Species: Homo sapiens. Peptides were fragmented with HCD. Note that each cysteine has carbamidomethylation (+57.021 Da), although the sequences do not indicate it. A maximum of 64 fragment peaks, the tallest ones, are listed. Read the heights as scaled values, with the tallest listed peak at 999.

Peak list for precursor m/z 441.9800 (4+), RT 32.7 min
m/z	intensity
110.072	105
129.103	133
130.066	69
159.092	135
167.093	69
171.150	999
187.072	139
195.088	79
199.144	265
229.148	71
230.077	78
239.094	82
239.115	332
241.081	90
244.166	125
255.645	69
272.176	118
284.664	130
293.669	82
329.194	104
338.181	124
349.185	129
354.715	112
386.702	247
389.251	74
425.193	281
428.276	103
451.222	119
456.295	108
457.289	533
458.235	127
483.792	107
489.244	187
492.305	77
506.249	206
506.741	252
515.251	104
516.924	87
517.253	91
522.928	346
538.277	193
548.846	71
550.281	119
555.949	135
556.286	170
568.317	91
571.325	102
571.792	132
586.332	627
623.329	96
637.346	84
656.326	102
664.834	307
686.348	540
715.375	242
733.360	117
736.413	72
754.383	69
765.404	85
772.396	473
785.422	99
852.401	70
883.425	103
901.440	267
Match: VVTHWIQEGEEGRPK
Probability: 99%
Mods: none | Formula: C78H121N23O24 | Monoisotopic mass: 1763.8955 Da | Error: -2.6 ppm | Explained intensity: 75% | Bond coverage: 12 of 14 | From protein: Urokinase plasminogen activator surface receptor (PLAUR, Q03405) | Neutral mass: 1763.891 Da
Labelled peaks: 171.150: a2; 586.332: y5; 457.289: y4; 772.396: y7; 522.928: y13+++; 239.115: internal TH; 664.834: y11++; 425.193: internal THW; 901.440: y8; 199.144: b2; 506.741: y9-NH3++; 386.702: y7++; 715.375: y6; 506.249: y9-H2O++; 538.277: internal THWI; 489.244: y12+++; 556.286: y14+++ 13C; 187.072: internal EG; 159.092: immonium W; 555.949: y14+++; 129.103: y1-H2O; 571.792: y10++; 284.664: y5-H2O++; 349.185: y6-H2O++; 244.166: y2; 338.181: internal VTH; 451.222: y8++; 733.360: y12++; 110.072: immonium H; 515.251: y9++; 883.425: y8-H2O; 656.326: y11-NH3++; 623.329: b5; 568.317: y5-H2O; 517.253: b9-NH3++; 293.669: y5++; 736.413: b6; 229.148: y4++; 754.383: y7-H2O